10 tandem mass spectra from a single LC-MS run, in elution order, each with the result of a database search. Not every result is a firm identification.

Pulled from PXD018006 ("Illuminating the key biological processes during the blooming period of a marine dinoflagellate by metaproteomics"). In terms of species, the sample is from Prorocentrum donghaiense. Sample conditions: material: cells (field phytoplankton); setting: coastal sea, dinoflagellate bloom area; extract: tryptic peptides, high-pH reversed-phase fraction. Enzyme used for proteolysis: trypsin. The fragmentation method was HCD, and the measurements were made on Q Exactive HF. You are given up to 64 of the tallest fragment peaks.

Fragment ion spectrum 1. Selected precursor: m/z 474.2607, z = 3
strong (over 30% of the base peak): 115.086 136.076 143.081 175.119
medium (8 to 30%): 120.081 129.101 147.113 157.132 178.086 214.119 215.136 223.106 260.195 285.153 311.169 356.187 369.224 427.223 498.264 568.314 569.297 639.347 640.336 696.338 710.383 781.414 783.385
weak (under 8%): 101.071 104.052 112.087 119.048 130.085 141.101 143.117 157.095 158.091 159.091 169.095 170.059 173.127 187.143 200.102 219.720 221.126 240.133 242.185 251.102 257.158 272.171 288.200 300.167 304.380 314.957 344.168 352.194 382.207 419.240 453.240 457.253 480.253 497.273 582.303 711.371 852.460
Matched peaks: none
Best match: unassigned
Neutral mass: 1419.760 Da

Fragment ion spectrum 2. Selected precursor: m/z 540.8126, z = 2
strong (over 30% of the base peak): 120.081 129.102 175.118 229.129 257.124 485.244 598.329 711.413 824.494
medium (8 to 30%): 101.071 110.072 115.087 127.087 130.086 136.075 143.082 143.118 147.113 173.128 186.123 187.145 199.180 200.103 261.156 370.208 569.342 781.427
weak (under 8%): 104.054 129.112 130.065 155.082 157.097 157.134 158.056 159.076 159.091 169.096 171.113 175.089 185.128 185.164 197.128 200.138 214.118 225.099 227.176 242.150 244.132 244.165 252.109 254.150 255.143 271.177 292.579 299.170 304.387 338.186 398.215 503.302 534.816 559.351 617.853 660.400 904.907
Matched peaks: 110.072 (immonium H) | 129.102 (y1-H2O) | 130.086 (y1-NH3) | 147.113 (y1) | 157.097 (GV internal) | 158.056 (b2) | 199.180 (LI-CO internal) | 225.099 (SH internal) | 227.176 (LI internal) | 229.129 (a3) | 244.132 (y2-NH3) | 252.109 (HN internal) | 257.124 (b3) | 261.156 (y2) | 370.208 (b4) | 398.215 (y3) | 485.244 (y4) | 598.329 (y5) | 711.413 (y6) | 824.494 (y7)
Best match: [Carbamyl]-GGVLIISHNK, good, 85%
Mods: carbamylation on the N-terminus
Backbone bonds with an ion: 8 of 9
Neutral mass: 1079.611 Da
Order not fixed by the main ion series: G1-G2

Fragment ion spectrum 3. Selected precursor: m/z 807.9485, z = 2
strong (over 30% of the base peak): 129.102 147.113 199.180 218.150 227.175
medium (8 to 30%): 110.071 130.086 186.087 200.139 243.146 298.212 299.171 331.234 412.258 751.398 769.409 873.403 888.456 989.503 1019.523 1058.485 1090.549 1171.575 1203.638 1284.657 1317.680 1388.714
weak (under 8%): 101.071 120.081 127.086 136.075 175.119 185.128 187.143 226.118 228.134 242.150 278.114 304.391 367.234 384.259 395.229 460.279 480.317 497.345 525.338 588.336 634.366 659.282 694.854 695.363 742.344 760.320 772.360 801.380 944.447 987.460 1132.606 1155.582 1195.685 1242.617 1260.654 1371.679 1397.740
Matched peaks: none
Best match: no confident match
Neutral mass: 1613.882 Da

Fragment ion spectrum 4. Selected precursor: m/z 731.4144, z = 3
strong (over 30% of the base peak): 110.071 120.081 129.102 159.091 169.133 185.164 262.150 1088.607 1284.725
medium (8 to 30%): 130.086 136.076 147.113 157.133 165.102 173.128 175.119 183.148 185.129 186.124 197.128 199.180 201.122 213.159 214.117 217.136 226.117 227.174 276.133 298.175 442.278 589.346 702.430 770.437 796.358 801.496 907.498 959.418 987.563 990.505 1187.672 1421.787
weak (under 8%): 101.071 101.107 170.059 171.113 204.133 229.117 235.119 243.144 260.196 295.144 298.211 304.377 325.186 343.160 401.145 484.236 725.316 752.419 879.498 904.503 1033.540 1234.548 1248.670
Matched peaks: 101.107 (a1) | 110.071 (immonium H) | 120.081 (immonium F) | 175.119 (y1) | 226.117 (b2-NH3) | 243.144 (b2) | 298.175 (PVT internal) | 325.186 (b3-NH3) | 343.160 (NVE internal) | 442.278 (y4) | 484.236 (PVTGE internal) | 589.346 (y5) | 702.430 (y6) | 752.419 (b7-H2O) | 770.437 (b7) | 801.496 (y7) | 879.498 (a8) | 907.498 (b8) | 987.563 (y9) | 1088.607 (y10) | 1187.672 (y11) | 1284.725 (y12) | 1421.787 (y13)
Best match: KNVEVSIHPVTGEVLFPLGR isolated at M+1, firm, 99%
Mods: none
Backbone bonds with an ion: 11 of 19
Neutral mass: 2191.221 Da (M+1 peak)
Order not fixed by the main ion series: K1-N2, V3-I7, G12-E13, P17-G19

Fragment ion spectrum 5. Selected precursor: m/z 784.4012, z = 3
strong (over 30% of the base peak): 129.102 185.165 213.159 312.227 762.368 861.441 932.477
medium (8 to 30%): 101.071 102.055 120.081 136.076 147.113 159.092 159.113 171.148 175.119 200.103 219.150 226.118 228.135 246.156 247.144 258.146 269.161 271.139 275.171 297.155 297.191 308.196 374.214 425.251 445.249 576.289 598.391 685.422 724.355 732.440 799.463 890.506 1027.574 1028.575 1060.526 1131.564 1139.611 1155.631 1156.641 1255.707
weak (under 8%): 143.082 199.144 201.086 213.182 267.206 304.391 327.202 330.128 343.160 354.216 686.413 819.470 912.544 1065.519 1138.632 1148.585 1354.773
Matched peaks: 101.071 (a2) | 102.055 (immonium E) | 159.092 (immonium W) | 175.119 (y1) | 226.118 (b3) | 246.156 (y2) | 269.161 (a4) | 271.139 (AAQ internal) | 297.155 (b4) | 297.191 (PAK internal) | 308.196 (PPI internal) | 330.128 (AEE internal) | 374.214 (y3) | 425.251 (b5) | 445.249 (y4) | 576.289 (y5) | 732.440 (b8) | 762.368 (y6) | 819.470 (b9) | 861.441 (y7) | 890.506 (b10) | 932.477 (y8) | 1060.526 (y9) | 1131.564 (y10) | 1148.585 (b12)
Best match: AGPAKPPISAEEAAQAVWMAQAR isolated at M+1, firm, 99%
Mods: none
Backbone bonds with an ion: 17 of 22
Neutral mass: 2350.182 Da (M+1 peak)
Order not fixed by the main ion series: A1-P3, P6-I8

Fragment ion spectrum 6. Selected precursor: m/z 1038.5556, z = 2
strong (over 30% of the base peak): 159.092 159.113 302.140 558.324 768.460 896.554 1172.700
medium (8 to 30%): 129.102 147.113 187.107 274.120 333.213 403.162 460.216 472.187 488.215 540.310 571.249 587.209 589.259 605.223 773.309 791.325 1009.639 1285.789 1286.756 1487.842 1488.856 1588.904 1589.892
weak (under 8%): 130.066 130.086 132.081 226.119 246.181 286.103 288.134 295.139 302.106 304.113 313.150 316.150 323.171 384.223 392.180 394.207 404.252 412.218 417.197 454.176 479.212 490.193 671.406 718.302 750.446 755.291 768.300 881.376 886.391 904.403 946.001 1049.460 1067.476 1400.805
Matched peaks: none
Best match: no confident match
Neutral mass: 2075.097 Da

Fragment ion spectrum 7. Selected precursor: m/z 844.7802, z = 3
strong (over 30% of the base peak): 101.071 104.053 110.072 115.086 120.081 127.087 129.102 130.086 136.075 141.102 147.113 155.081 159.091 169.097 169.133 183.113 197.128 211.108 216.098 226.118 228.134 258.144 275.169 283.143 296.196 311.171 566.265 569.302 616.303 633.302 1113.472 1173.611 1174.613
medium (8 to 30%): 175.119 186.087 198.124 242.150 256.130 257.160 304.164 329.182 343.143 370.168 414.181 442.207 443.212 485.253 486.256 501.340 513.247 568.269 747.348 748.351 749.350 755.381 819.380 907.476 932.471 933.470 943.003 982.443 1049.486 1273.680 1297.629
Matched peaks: 101.071 (immonium Q) | 120.081 (immonium F) | 129.102 (y1-H2O) | 130.086 (y1-NH3) | 136.075 (immonium Y) | 147.113 (y1) | 211.108 (b2-NH3) | 228.134 (b2) | 257.160 (y2-H2O) | 258.144 (y2-NH3) | 275.169 (y2) | 296.196 (PVV internal) | 311.171 (b3-H2O) | 329.182 (b3) | 501.340 (y4) | 907.476 (y7) | 1297.629 (y10)
Best match: LNTATFPVVYKDQFYQDLLQK isolated at M+1, good, 90%
Mods: none
Backbone bonds with an ion: 7 of 20
Neutral mass: 2531.319 Da (M+1 peak)
Order not fixed by the main ion series: L1-N2, A4-K11, D12-F14, Y15-D17

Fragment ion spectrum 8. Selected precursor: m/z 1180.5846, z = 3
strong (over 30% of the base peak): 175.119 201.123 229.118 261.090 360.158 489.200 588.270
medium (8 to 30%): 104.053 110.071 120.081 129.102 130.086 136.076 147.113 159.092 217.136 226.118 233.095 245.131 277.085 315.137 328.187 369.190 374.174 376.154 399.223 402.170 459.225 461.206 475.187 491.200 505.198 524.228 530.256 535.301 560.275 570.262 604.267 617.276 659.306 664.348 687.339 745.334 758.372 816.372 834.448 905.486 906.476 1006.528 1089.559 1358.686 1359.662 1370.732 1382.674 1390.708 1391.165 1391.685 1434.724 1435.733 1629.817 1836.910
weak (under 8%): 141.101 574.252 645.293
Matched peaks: 104.053 (immonium M) | 136.076 (immonium Y) | 175.119 (y1) | 201.123 (a2) | 217.136 (IM-CO internal) | 226.118 (PAG internal) | 229.118 (b2) | 233.095 (TM internal) | 245.131 (IM internal) | 261.090 (ME internal) | 328.187 (EVV internal) | 360.158 (b3) | 374.174 (IME internal) | 399.223 (EVVA internal) | 459.225 (MEVV internal) | 461.206 (a4) | 489.200 (b4) | 535.301 (y4) | 560.275 (a5) | 570.262 (b5-H2O) | 588.270 (b5) | 617.276 (PAGPMY internal) | 664.348 (y5) | 687.339 (b6) | 758.372 (b7) | 834.448 (y7) | 905.486 (y8) | 1006.528 (y9)
Best match: DIMEVVAPAGPMYQAGTLSGNPLAM[Oxidation]TAGIETMKR isolated at M+3, fair, 75%; alternatively DIMEVVAPAGPM[Oxidation]YQAGTLSGNPLAMTAGIETMKR isolated at M+3, speculative, 10%
Too few site-determining ions to place the modification firmly.
Neutral mass: 3538.732 Da (M+3 peak)

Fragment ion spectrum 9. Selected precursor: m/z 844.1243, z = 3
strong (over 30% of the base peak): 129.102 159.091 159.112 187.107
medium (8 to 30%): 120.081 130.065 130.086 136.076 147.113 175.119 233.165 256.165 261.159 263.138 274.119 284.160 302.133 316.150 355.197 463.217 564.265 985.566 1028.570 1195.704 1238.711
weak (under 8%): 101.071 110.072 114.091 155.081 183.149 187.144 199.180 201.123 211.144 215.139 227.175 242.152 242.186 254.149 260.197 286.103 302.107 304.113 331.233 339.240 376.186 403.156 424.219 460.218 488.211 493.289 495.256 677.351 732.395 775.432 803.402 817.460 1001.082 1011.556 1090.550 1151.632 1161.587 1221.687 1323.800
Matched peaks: 120.081 (immonium F) | 129.102 (y1-H2O) | 130.086 (y1-NH3) | 147.113 (y1) | 155.081 (PG internal) | 159.091 (immonium W) | 159.112 (a2) | 183.149 (PL-CO internal) | 187.107 (b2) | 211.144 (PL internal) | 233.165 (IF-CO internal) | 242.186 (y2-H2O) | 254.149 (PGV internal) | 260.197 (y2) | 261.159 (IF internal) | 286.103 (TSD-H2O internal) | 302.133 (b3) | 304.113 (TSD internal) | 316.150 (SDI internal) | 331.233 (y3) | 339.240 (IKP internal) | 376.186 (DIF internal) | 460.218 (a4) | 463.217 (SDIF internal) | 488.211 (b4) | 775.432 (y7) | 1011.556 (y10-NH3) | 1028.570 (y10) | 1221.687 (y12-NH3) | 1238.711 (y12)
Best match: SVDWTSDIFIKPLPGVSAK[Carbamyl]DALK, speculative, 25%
Neutral mass: 2529.351 Da

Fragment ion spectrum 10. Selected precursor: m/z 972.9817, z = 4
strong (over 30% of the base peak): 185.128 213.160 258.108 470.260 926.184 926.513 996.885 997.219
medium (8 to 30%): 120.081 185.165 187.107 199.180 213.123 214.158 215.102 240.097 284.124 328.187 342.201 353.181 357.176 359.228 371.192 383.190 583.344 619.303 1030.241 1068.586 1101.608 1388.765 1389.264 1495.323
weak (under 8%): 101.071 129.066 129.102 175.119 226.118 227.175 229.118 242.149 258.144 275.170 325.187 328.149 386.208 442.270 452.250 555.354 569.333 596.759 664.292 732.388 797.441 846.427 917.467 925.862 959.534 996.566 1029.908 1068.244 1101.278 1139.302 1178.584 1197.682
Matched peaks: 101.071 (immonium Q) | 120.081 (immonium F) | 129.102 (y1-H2O) | 199.180 (a2) | 227.175 (b2) | 258.144 (y2-NH3) | 275.170 (y2) | 619.303 (y5) | 732.388 (y6) | 846.427 (y7) | 917.467 (y8) | 1178.584 (y20++)
Best match: LLPTAGSYSPQSDTIFGILTQMKDEFEANLSQEQK isolated at M+2, tentative, 55%
Neutral mass: 3887.898 Da (M+2 peak)